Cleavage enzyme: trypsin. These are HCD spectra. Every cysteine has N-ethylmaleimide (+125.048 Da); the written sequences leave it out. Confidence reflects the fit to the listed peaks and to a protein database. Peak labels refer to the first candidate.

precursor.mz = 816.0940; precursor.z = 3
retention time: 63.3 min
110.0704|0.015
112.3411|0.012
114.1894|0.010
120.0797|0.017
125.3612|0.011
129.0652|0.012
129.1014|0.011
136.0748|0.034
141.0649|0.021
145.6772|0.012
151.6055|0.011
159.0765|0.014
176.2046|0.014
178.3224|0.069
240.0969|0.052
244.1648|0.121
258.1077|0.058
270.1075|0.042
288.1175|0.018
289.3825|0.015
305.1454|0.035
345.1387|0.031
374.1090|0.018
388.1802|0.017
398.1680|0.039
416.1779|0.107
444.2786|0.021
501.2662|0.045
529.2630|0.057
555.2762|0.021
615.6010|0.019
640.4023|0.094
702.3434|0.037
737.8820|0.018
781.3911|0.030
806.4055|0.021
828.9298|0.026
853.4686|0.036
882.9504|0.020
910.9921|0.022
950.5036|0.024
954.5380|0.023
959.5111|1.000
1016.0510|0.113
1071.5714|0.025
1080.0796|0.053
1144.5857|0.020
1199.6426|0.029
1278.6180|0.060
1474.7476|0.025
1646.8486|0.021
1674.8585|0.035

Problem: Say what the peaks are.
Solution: 244.1648 [y2+ +PK]; 444.2786 [y4+ +SL]; 640.4023 [y6+ +PV]; 954.5380 [y8+ +WQ]; 1199.6426 [y11+ +GST]; 853.4686 [y16++]; 910.9921 [y17++ +D]; 959.5111 [y18++ +P]; 1016.0510 [y19++ +I]; 1080.0796 [y20++ +Q]; 1144.5857 [y21++ +E]; 159.0765 [b2+ +AS]; 288.1175 [b3+ +E]; 416.1779 [b4+ +Q]; 529.2630 [b5+ +I]; 129.1014 [y1-H2O+]; 950.5036 [y18-H2O++]; 1071.5714 [y20-NH3++]; 141.0649 [b2-H2O+]; 270.1075 [b3-H2O+]; 398.1680 [b4-H2O+]; 388.1802 [a4+]; 501.2662 [a5+]; 240.0969 [int. EQ-H2O]; 258.1077 [int. EQ]; 345.1387 [int. SEQ]

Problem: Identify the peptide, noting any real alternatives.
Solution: ASEQIPDRPGPVGSTWQPVSLPK
Probability correct: 0.99